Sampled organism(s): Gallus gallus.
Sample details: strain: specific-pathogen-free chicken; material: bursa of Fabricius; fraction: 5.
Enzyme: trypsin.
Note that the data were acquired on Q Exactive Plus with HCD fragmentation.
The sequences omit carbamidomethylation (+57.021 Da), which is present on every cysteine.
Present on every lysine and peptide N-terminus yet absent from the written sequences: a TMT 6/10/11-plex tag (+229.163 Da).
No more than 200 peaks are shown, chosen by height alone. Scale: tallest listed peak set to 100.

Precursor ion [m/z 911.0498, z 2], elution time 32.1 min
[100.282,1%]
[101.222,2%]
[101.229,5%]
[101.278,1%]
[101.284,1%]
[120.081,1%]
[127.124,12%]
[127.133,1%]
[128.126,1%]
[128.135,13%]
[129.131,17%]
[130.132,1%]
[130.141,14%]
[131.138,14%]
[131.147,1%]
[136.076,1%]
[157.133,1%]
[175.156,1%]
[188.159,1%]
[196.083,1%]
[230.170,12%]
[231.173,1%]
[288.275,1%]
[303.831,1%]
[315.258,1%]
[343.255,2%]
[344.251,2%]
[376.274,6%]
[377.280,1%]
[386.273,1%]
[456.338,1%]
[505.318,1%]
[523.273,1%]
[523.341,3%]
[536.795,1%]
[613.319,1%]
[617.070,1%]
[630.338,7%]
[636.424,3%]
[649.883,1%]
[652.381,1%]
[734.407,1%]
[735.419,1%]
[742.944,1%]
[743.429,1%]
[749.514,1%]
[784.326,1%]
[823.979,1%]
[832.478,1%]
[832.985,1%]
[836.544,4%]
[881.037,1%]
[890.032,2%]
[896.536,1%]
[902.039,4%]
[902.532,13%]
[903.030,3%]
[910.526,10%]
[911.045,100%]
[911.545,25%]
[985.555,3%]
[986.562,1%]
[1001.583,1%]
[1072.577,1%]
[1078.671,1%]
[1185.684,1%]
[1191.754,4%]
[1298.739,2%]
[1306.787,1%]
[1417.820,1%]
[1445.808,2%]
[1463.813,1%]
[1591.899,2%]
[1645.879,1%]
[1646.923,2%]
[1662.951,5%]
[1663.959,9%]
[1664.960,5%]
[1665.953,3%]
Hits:
1. REDILESILFK	very strong
Elemental formula: C78[13C]8H143N17[15N]2O23 | Theoretical neutral mass: 1820.0813 Da | Precursor error: +2.0 ppm | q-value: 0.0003 | Source protein: Ataxin 2 (ATXN2, A0A8V1A9A2) | Protein positions: 127-137 | Stretches of unproven order: L5-E6
Peaks accounted for:
* 120.08 = F immonium
* 127.12 = reporter
* 127.13 = reporter
* 128.13 = reporter
* 128.14 = reporter
* 129.13 = reporter
* 130.13 = reporter
* 130.14 = reporter
* 131.14 = reporter
* 131.15 = reporter
* 230.17 = whole tag
* 231.17 = whole tag iso1
* 376.27 = y1
* 377.28 = y1 iso1
* 386.27 = b1
* 523.34 = y2
* 536.80 = b7++
* 613.32 = b3-NH3
* 630.34 = b3
* 636.42 = y3
* 649.88 = b9++
* 743.43 = b4
* 749.51 = y4
* 836.54 = y5
* 902.04 = parent-H2O++
* 902.53 = parent-NH3++
* 903.03 = parent-NH3++ iso1
* 911.05 = parent++
* 911.55 = parent++ iso1
* 985.56 = b6
* 986.56 = b6 iso1
* 1072.58 = b7
* 1078.67 = y7
* 1185.68 = b8
* 1191.75 = y8
* 1298.74 = b9
* 1306.79 = y9
* 1417.82 = y10-H2O
* 1445.81 = b10